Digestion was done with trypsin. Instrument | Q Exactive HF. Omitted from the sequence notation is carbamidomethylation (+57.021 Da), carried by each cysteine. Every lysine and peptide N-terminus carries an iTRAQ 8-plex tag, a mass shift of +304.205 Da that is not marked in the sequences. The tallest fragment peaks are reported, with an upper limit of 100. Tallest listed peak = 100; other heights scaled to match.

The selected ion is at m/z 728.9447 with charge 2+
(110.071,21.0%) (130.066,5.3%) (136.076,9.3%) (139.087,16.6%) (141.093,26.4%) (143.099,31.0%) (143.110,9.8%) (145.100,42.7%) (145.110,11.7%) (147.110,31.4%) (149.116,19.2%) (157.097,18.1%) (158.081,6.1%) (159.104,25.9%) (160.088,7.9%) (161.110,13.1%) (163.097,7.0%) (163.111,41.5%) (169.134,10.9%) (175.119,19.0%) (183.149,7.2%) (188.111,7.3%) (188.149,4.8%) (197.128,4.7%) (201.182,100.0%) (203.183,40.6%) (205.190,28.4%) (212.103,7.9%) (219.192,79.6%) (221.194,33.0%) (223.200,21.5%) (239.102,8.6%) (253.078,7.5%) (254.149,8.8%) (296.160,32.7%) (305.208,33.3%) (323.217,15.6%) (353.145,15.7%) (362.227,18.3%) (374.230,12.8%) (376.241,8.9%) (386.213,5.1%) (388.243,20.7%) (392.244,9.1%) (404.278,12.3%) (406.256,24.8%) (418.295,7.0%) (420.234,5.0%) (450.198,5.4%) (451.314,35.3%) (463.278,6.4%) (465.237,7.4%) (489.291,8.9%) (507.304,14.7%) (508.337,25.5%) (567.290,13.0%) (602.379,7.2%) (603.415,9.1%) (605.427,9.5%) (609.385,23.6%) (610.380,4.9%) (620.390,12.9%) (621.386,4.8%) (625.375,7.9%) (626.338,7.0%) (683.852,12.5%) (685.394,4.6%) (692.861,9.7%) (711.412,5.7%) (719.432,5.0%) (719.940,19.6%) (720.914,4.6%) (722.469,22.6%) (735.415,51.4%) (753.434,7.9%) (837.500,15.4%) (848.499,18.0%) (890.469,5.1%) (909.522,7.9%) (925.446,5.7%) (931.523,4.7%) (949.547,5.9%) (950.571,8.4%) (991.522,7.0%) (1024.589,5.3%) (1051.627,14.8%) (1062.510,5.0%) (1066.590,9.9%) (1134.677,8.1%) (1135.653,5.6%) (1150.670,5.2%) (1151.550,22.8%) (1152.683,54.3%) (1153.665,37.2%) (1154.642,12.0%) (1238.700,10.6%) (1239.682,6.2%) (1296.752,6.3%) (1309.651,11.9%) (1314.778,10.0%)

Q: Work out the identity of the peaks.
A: {"451.314": "y1", "508.337": "y2", "609.385": "y3", "722.469": "y4", "837.500": "y5", "950.571": "y6", "1051.627": "y7", "406.256": "b1", "507.304": "b2", "620.390": "b3", "735.415": "b4", "848.499": "b5", "949.547": "b6", "489.291": "b2-H2O", "602.379": "b3-H2O", "719.940": "precursor-H2O 2+"}

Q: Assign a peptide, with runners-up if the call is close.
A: TTIDITGK (prob. 0.99)

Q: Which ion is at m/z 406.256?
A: m/z 406.256, ion b1, the first residue (T), charge 1+.

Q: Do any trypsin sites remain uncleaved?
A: It has none.

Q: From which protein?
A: Beta-1,3-glucan-binding protein (C7M84_011247, A0A3R7M1N6), residues 454 to 461.